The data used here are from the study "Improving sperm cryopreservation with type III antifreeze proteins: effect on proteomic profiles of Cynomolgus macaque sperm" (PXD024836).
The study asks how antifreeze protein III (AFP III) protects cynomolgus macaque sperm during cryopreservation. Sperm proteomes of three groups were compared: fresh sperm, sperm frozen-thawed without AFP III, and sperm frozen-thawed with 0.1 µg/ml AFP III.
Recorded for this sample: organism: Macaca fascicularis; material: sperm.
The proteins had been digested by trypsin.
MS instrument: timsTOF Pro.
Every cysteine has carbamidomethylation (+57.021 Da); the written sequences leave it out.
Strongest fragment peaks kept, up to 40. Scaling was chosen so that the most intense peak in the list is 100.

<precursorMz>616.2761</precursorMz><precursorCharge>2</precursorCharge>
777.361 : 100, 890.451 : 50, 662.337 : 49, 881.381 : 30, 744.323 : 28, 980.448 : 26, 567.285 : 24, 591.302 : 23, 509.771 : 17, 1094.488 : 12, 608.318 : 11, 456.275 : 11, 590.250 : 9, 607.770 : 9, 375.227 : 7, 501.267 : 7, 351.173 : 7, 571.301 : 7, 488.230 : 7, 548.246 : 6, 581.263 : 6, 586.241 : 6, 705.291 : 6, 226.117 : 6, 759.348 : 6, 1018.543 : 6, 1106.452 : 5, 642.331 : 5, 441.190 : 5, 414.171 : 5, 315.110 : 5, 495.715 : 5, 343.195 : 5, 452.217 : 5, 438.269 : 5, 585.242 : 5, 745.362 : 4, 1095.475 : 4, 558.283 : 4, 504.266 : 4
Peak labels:
- 452.217: y3
- 581.263: y4
- 744.323: y5
- 881.381: y6
- 441.190: y6++
- 980.448: y7
- 1094.488: y8
- 351.173: b3
- 488.230: b4
Peptide: HNVHYENYR
Confidence: 99%
Modifications: none
Formula: C54H74N18O16
Theoretical neutral mass: 1230.5530 Da
Error: -12.5 ppm
Share of listed intensity explained: 23%
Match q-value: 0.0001
Specificity: one end was not made by the enzyme